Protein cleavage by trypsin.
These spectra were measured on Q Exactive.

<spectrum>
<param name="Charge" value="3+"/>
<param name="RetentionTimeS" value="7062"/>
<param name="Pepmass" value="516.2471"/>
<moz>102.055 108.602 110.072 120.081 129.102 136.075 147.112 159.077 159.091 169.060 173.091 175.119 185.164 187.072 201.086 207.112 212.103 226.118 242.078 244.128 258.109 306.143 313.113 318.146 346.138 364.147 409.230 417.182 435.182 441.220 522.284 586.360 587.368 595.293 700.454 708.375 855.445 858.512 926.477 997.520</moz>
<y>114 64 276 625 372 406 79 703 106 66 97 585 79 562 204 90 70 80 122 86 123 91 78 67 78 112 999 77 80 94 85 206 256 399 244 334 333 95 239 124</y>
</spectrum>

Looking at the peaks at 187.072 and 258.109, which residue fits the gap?
Delta = 71.037; match: alanine (A) (residue mass 71.037).

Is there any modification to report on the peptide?
No, there is none to report.

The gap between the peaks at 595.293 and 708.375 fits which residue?
The two peaks differ by 113.082; this matches leucine or isoleucine (L/I), residue mass 113.084.

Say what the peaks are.
102.055 is E immonium | 110.072 is H immonium | 120.081 is F immonium | 136.075 is Y immonium | 159.077 is a2 | 169.060 is b2-H2O | 173.091 is internal-AE-CO | 175.119 is y1 | 187.072 is b2 | 201.086 is internal-AE | 258.109 is b3 | 306.143 is internal-YAA | 346.138 is internal-AEY-H2O | 364.147 is internal-AEY | 409.230 is y3 | 595.293 is y5 | 708.375 is y6 | 855.445 is y7 | 926.477 is y8 | 997.520 is y9

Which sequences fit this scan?
1) DAAEYAAFLADPHR | very high

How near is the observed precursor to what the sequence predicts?
The theoretical value, m/z 516.2477, yields a relative error of -1.1 ppm.

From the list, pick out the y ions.
y1, y3, y5, y6, y7, y8 and y9.

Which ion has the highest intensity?
For m/z 409.230, the assignment is y3: the last 3 residues (PHR), charge 1+.